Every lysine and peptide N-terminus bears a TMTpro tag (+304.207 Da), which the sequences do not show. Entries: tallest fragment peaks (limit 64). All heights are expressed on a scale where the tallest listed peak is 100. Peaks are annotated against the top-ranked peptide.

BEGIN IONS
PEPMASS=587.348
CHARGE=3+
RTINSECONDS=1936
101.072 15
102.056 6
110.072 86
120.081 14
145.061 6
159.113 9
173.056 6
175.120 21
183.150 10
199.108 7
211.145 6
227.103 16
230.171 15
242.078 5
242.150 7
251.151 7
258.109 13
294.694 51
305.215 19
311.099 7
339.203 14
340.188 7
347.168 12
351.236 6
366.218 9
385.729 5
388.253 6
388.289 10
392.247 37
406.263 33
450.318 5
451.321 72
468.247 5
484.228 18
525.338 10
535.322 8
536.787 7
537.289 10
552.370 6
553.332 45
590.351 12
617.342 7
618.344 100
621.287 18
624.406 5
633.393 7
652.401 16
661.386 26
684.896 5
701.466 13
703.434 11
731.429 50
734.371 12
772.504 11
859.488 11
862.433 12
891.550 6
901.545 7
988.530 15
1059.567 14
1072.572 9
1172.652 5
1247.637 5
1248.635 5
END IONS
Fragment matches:
m/z 451.321: y1
m/z 294.694: y2²⁺
m/z 701.466: y3
m/z 351.236: y3²⁺
m/z 772.504: y4
m/z 901.545: y5
m/z 684.896: y9²⁺
m/z 392.247: b1
m/z 618.344: b3
m/z 731.429: b4
m/z 859.488: b5
m/z 988.530: b6
m/z 1059.567: b7
m/z 1172.652: b8
m/z 590.351: a3
m/z 703.434: a4
m/z 199.108: int PE-CO
m/z 227.103: int PE
m/z 242.150: int IQ
m/z 251.151: int LH
m/z 258.109: int QE
m/z 340.188: int PEI
m/z 468.247: int PEIQ
m/z 101.072: immonium Q
m/z 102.056: immonium E
m/z 110.072: immonium H
m/z 305.215: whole tag
Peptide matches:
#1 SPEIQEALHK (0.99)
Mods: only the fixed ones
Calculated mass: 1759.0125 Da
Intensity explained: 59%
Bond coverage: 8 of 9
Source protein: Sterol 26-hydroxylase, mitochondrial (Cyp27a1, Q9DBG1)
Protein positions: 356-365
Organism: Mus musculus
Observed mass: 1759.022 Da
Order taken from the database: P2-E3

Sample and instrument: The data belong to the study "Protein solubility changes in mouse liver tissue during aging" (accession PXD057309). The sample comes from Mus musculus. Recorded for this sample: run type: fraction series; material: liver; fraction: 40. Proteins were cut into peptides with trypsin. Tandem mass spectra were obtained on Orbitrap Exploris 480 by means of HCD fragmentation.